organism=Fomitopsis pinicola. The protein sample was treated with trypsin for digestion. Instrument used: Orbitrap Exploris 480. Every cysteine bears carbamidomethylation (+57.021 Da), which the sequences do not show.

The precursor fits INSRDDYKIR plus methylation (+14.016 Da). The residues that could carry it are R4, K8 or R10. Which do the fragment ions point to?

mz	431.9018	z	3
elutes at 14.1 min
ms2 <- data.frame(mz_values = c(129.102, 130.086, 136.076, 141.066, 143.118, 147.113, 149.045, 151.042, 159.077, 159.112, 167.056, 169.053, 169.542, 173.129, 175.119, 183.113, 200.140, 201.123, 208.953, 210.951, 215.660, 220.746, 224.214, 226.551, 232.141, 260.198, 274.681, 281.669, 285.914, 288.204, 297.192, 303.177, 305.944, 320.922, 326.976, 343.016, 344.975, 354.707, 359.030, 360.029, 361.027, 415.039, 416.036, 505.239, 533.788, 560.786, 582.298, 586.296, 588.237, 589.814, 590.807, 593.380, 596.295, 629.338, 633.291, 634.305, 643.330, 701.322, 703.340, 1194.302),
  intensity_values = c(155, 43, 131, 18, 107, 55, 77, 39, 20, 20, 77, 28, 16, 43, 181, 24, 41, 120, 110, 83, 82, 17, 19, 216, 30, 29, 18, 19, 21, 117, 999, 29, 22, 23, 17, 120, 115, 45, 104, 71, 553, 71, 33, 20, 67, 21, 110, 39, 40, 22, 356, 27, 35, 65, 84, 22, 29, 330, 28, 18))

On the basis of y1 at 175.119 and y2 at 288.204, the site that fits is K8, not R10. Placement on K8 fits y3++ at 215.660, y4++ at 297.192 and b6 at 701.322; placement on R4 does not. Modification site K8, peptide INSRDDYK(me)IR.

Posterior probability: 0.90
Peak annotations:
y1: 175.12
y2: 288.20
y3++: 215.66
y4: 593.38
y4++: 297.19
y5++: 354.71
y8++: 533.79
y9++: 590.81
b5: 586.30
b6: 701.32
y9-NH3++: 582.30
a2: 200.14
imm Y: 136.08